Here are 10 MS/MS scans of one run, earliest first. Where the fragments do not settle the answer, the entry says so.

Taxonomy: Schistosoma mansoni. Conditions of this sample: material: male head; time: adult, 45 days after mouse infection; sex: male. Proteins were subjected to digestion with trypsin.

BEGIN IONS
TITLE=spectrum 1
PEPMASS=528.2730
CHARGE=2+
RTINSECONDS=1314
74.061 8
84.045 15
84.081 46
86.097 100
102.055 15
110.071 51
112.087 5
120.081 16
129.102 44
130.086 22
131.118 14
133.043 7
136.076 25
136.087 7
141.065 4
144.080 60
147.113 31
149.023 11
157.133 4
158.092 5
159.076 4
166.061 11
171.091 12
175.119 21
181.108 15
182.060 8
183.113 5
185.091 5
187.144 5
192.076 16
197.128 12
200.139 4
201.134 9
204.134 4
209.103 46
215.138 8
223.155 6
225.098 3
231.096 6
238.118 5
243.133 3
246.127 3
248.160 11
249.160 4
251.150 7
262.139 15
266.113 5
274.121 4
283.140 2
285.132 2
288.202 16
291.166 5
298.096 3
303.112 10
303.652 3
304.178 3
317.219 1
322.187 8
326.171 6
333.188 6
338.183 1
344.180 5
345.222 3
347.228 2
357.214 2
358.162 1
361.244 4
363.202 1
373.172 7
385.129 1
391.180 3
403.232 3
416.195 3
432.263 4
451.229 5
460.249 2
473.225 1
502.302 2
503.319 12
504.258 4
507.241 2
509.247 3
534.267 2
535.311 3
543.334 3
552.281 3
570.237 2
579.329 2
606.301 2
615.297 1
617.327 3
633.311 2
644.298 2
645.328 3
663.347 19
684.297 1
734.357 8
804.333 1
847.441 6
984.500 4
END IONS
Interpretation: AHLTELEDK (confidence 99%)
Theoretical neutral mass: 1054.5295 Da
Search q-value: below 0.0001
Protein: Putative rab-18 (G4V7H8)
Peak labels: {"imm(L/I)": 86.097, "imm(H)": 110.071, "b2": 209.103, "imm(K-17)": 84.081, "y1-18": 129.102, "y1": 147.113, "y1-17": 130.086, "imm(E)": 102.055, "imm(E-18)": 84.045, "a2": 181.108, "y2": 262.139, "y6": 734.357, "b3": 322.187, "imm(T)": 74.061, "y3-18": 373.172, "int(LTE-18)": 326.171, "y7": 847.441, "b6(2+)": 333.188, "int(LTE)": 344.180, "y8": 984.500, "y3": 391.180, "b5": 552.281, "b3-18": 304.178, "y5": 633.311, "b5-18": 534.267, "int(LED)": 358.162, "y5-18": 615.297, "int(TELE)": 473.225}

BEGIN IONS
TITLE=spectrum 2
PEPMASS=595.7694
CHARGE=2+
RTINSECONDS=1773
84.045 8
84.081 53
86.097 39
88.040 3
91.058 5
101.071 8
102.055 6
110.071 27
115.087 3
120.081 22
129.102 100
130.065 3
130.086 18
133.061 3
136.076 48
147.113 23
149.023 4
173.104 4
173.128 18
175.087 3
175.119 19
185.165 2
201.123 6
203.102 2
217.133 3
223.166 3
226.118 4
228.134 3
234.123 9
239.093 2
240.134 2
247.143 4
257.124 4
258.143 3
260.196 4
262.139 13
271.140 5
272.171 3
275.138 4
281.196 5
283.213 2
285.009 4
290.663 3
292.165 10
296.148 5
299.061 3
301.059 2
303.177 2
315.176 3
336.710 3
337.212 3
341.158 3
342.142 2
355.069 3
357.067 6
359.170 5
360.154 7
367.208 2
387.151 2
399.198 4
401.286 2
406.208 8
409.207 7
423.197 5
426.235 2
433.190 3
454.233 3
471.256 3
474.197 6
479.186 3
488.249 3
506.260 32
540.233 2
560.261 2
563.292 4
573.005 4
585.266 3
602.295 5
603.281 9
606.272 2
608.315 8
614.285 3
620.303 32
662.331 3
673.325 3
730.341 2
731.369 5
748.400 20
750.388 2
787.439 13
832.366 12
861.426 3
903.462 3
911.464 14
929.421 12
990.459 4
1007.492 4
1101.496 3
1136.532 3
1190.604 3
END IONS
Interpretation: NFPPETDNEK (confidence 90%)
Theoretical neutral mass: 1189.5251 Da
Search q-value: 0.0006
Protein: Polyadenylate-binding protein (G4VQ61)
Peak labels: {"y1-18": 129.102, "imm(K-17)": 84.081, "y1": 147.113, "imm(F)": 120.081, "y1-17": 130.086, "y7": 832.366, "y8": 929.421, "a2": 234.123, "imm(E-18)": 84.045, "imm(E)": 102.055, "b3": 359.170, "y2-18": 258.143, "b3-18": 341.158, "imm(D)": 88.040, "b5": 585.266, "b3-17": 342.142, "y5": 606.272}

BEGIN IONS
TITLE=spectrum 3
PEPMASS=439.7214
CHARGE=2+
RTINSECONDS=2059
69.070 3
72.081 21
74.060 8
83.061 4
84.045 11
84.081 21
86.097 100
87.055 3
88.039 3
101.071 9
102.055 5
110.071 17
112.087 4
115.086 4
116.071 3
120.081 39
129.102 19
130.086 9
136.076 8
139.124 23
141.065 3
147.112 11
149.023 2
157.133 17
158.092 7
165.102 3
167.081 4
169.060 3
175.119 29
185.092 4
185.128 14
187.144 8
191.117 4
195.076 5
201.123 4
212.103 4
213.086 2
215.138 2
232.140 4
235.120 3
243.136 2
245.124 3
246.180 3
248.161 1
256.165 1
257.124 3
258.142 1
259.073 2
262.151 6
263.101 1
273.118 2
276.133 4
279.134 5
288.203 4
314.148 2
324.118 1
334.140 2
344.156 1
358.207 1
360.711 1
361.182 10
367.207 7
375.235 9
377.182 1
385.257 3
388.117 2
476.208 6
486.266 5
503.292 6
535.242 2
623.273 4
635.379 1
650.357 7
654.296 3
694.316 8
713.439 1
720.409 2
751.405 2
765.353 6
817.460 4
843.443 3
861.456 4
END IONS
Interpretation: IAAFDADR (confidence 99%)
Theoretical neutral mass: 877.4294 Da
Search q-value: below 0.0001
Protein: DUF5736 domain-containing protein (A0A3Q0KQF3)
Peak labels: {"imm(L/I)": 86.097, "imm(F)": 120.081, "y1": 175.119, "a2": 157.133, "b2": 185.128, "y3": 361.182, "y6": 694.316, "y1-17": 158.092, "y7": 765.353, "y4": 476.208, "y5": 623.273, "imm(R-17)": 112.087, "imm(D)": 88.039, "y2-17": 273.118, "int(AFD)": 334.140, "b3": 256.165, "int(FD)": 263.101, "y3-17": 344.156}
Likely co-fragmented peptide: QTFQISR (2+, m/z 440.24): y2 262.151, y3 375.235, b3 377.182, y4 503.292, y5 650.357, y6 751.405

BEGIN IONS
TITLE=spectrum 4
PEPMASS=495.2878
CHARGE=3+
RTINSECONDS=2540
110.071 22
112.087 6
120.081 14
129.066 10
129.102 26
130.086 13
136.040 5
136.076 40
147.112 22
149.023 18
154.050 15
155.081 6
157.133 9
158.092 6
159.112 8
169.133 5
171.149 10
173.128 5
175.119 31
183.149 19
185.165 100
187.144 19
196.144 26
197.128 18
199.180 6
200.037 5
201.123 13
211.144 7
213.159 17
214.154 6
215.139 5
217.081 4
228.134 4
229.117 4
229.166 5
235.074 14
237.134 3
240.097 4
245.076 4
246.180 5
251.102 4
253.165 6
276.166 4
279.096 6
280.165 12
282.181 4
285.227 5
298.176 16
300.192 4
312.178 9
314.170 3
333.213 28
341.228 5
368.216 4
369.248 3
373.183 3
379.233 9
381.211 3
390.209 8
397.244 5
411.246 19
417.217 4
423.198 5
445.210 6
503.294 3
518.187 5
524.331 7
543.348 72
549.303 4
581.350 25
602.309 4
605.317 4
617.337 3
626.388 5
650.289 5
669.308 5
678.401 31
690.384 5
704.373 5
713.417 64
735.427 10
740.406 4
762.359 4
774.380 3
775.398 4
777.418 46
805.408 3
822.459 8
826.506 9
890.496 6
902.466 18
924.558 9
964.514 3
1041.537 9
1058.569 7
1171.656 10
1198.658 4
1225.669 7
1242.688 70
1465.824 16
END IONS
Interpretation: QIAIRPTSNINTR (confidence 90%)
Theoretical neutral mass: 1482.8267 Da
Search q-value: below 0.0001
Protein: SHSP domain-containing protein (A0A5K4F2Q3)
Peak labels: {"y11": 1242.688, "y1": 175.119, "y8": 902.466, "y10": 1171.656, "y9-17": 1041.537, "y3": 390.209, "y11-17": 1225.669, "y9": 1058.569, "imm(R-17)": 112.087, "y1-17": 158.092, "a2": 214.154, "y6": 704.373, "y2": 276.166, "b9-17": 964.514, "y4": 503.294, "y5": 617.337, "y3-17": 373.183, "y7": 805.408}

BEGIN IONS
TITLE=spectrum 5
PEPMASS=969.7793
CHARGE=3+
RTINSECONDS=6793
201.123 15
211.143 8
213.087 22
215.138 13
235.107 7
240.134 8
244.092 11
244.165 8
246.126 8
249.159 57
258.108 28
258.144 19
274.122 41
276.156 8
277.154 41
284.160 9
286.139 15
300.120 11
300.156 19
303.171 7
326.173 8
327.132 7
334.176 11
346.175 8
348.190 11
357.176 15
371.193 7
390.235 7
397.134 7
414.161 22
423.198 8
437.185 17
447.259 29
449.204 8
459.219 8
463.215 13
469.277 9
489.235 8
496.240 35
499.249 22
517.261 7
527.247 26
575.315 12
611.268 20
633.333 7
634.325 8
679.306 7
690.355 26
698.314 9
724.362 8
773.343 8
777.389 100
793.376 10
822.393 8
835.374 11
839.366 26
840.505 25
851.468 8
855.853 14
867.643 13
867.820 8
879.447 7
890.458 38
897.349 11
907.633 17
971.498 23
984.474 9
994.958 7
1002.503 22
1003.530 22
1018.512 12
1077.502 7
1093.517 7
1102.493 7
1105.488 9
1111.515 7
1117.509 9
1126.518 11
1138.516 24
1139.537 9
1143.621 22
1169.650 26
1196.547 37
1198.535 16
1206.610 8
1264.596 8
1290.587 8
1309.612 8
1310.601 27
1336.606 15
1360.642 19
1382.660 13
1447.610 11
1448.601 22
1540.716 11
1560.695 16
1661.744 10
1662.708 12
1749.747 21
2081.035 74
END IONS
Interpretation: YLADAVPDSNLSTINNNHEDIDGYEK (confidence 99%)
Theoretical neutral mass: 2906.3206 Da
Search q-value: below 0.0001
Protein: Beta'-coat protein (A0A3Q0KCM5)
Peak labels: {"a2": 249.159, "b2": 277.154, "y4": 496.240, "y7": 839.366, "y5": 611.268, "y2-18": 258.144, "y13": 1560.695, "b4": 463.215, "y12": 1447.610, "b3": 348.190, "y14": 1661.744, "y9": 1105.488, "y6": 724.362, "y2": 276.156, "b6": 633.333}

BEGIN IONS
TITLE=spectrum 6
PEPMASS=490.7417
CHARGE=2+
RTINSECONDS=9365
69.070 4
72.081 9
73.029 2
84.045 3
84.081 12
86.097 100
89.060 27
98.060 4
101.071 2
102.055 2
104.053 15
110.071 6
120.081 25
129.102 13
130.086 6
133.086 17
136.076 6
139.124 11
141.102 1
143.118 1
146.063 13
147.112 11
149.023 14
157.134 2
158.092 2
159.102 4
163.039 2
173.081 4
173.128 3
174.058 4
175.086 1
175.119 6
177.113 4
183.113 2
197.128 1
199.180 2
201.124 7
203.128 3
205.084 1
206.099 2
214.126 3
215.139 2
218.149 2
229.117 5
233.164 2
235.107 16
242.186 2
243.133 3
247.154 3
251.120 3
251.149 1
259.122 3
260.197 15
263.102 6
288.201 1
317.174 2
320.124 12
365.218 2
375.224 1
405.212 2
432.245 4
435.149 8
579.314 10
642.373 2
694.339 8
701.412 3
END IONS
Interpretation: [Acetyl]-MIDFGDLK (confidence 99%)
Theoretical neutral mass: 979.4685 Da
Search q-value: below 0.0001
Protein: Elongation factor 1-beta, putative (A0A3Q0KDY8)
Peak labels: {"imm(L/I)": 86.097, "imm(F)": 120.081, "int(DF-28)": 235.107, "y2": 260.197, "imm(M)": 104.053, "y1-18": 129.102, "a1": 146.063, "imm(K-17)": 84.081, "int(DFG)": 320.124, "y1": 147.112, "y5": 579.314, "y6": 694.339, "int(DFGD)": 435.149, "int(ID-28)": 201.124, "y1-17": 130.086, "int(DF)": 263.102, "int(ID)": 229.117, "y4": 432.245, "b1": 174.058, "y2-18": 242.186, "y3": 375.224}

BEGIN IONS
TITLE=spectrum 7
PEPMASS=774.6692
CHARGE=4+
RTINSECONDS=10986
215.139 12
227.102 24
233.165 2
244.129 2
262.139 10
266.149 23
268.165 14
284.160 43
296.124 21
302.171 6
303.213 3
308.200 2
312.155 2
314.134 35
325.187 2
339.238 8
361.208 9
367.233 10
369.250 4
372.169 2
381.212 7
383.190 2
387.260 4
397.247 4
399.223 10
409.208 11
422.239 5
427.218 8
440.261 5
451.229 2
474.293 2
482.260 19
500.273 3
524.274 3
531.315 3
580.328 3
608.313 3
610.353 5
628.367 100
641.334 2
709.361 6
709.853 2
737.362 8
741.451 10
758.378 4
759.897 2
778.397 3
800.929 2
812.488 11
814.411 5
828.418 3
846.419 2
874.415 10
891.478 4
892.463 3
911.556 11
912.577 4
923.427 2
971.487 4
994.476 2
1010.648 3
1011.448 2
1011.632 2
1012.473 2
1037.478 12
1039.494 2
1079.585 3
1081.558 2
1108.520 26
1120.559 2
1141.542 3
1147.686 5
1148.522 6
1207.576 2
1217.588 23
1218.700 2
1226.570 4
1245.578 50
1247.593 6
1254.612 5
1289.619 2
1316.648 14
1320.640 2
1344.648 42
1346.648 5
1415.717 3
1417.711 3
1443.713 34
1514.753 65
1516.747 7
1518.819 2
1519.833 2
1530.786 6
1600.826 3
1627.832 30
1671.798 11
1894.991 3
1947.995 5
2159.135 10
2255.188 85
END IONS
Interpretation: ITSLPESLPPINWEHYAHVVAIPGLVDK (confidence 99%)
Theoretical neutral mass: 3094.6492 Da
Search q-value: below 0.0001
Protein: ATP synthase subunit d, mitochondrial (G4LYX7)
Peak labels: {"y6": 628.367, "y20": 2255.188, "b3-18": 284.160, "int(PES)": 314.134, "int(PES-18)": 296.124, "int(PGLVD)": 482.260, "int(IPG)": 268.165, "b2": 215.139, "y8": 812.488, "y9": 911.556, "y2": 262.139, "int(PGLV)": 367.233, "int(TSLP)": 399.223, "y7": 741.451, "y3": 361.208, "int(SLPE)": 427.218, "int(PPINWE)": 737.362, "b3": 302.171, "y11": 1147.686, "y17": 1947.995, "int(PPIN)": 422.239, "y6-18": 610.353, "b4-18": 397.247, "y5": 531.315, "y19(2+)": 1079.585, "int(PESLP)": 524.274, "y2-18": 244.129, "int(PIN)": 325.187, "int(HYA)": 372.169, "y4": 474.293}

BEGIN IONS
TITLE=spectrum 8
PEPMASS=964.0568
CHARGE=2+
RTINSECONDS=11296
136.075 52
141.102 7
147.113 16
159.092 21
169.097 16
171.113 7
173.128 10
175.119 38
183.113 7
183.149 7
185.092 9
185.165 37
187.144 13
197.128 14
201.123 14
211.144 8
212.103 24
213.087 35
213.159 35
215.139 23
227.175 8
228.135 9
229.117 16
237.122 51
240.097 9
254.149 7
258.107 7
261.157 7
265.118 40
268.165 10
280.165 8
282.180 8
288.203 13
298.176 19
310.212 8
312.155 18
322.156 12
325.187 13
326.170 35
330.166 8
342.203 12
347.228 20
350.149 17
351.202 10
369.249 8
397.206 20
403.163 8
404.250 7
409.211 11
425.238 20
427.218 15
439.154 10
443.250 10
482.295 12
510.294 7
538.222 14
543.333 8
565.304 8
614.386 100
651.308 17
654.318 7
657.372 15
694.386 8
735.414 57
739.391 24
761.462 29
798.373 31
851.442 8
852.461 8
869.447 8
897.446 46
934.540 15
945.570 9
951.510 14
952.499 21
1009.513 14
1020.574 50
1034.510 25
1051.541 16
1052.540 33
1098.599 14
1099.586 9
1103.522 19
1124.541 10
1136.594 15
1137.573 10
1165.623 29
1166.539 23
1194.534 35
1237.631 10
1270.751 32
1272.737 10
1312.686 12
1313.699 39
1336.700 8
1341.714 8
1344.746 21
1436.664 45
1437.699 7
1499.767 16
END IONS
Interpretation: LVETLTPDIALFPAVSLK (confidence 99%)
Theoretical neutral mass: 1926.1078 Da
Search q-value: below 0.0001
Peak labels: {"y6": 614.386, "a2": 185.165, "b2": 213.159, "y12": 1270.751, "y7": 761.462, "y3": 347.228, "b4-18": 425.238, "y1": 147.113, "b6": 657.372, "b3": 342.203, "b4": 443.250, "y9": 945.570, "b8-18": 851.442, "b8": 869.447}
Likely co-fragmented peptide: TYYWFLTTDGINYLR (2+, m/z 963.48): y1 175.119, b2 265.118, y2 288.203, y6 735.414, y9 1052.540, y10 1165.623, y11 1312.686

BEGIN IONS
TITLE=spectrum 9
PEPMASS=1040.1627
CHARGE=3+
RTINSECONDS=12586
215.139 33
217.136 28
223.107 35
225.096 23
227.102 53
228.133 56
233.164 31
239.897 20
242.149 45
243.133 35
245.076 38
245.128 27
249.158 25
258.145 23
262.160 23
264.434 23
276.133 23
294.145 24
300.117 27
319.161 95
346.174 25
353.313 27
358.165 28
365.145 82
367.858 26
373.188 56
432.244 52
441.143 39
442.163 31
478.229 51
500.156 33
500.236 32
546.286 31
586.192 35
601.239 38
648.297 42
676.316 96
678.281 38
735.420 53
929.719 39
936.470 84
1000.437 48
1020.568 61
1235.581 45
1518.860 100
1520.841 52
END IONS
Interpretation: SYNLLYVGSVEEDTENIQQFIDEIDGK (confidence 60%)
Peak labels: {"y6": 676.316, "y3": 319.161, "y8": 936.470, "b3": 365.145, "y4": 432.244, "b4": 478.229, "a2": 223.107}

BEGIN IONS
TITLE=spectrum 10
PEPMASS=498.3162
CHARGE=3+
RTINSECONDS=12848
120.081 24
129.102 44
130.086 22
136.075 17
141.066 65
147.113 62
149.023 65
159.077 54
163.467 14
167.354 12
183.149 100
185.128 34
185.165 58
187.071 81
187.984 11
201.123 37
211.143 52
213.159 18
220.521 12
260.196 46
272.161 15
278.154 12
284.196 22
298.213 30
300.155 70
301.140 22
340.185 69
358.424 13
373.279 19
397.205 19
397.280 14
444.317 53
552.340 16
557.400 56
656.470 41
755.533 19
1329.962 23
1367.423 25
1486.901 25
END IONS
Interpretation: GELVPLEVVLALLK (confidence 99%)
Theoretical neutral mass: 1491.9276 Da
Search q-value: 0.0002
Peak labels: {"b2": 187.071, "b3": 300.155, "int(PLE)": 340.185, "y1": 147.113, "y5": 557.400, "a2": 159.077, "y4": 444.317, "y2": 260.196, "y1-18": 129.102, "y6": 656.470, "int(LAL)": 298.213, "int(VLA)": 284.196, "y1-17": 130.086, "y7": 755.533, "y3": 373.279, "a3": 272.161, "int(VLAL)": 397.280}